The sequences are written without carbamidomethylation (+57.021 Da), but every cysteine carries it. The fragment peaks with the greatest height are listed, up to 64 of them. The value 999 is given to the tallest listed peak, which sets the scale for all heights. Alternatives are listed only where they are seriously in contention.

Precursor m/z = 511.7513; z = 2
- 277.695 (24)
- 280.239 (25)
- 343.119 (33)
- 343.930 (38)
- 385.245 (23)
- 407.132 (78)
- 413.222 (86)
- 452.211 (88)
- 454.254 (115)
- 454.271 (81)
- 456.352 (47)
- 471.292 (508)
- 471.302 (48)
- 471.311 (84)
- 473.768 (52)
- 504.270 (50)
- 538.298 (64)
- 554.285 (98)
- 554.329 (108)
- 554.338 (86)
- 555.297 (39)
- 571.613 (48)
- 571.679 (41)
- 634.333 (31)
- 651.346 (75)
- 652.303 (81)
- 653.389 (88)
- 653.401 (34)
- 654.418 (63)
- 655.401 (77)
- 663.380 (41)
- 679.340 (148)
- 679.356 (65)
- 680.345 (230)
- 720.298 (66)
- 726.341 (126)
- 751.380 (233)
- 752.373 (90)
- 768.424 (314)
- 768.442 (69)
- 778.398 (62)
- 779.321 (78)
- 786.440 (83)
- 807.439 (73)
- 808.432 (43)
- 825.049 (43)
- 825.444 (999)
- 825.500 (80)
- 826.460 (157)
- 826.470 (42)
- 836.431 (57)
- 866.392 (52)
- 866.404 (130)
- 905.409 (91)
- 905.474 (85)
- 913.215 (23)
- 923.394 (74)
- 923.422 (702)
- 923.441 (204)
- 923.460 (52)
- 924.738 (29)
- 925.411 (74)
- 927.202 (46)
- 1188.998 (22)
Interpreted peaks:
mz,ion
471.292,y(4)
652.303,y(5)
751.380,y(6)
866.404,y(7)
923.422,y(8)
454.271,y(4)-NH3
554.329,y(5)-H3PO4
653.401,y(6)-H3PO4
768.424,y(7)-H3PO4
825.444,y(8)-H3PO4
905.409,y(8)-H2O
413.222,y(8)-H3PO4 2+
679.340,b(7)-H3PO4
778.398,b(8)-H3PO4
407.132,T[Phospho]PQ internal
Plausible peptides:
  VGDVT[Phospho]PQVK	0.99
PTMs: phosphorylation on T5 | Formula: C41H72N11O17P | Error: +3.4 ppm | Explained intensity: 52% | Bonds covered: 5 of 8 | Protein: Treacle protein (TCOF1, Q13428) | Protein positions: 245-253 | Taxon: Homo sapiens

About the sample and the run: The sample analysed here came from Homo sapiens. The sample: strain: HEK293T; material: cell lysate; extract: TiO2 phosphopeptide enrichment; genotype: GFP only (control). The proteins had been digested by trypsin.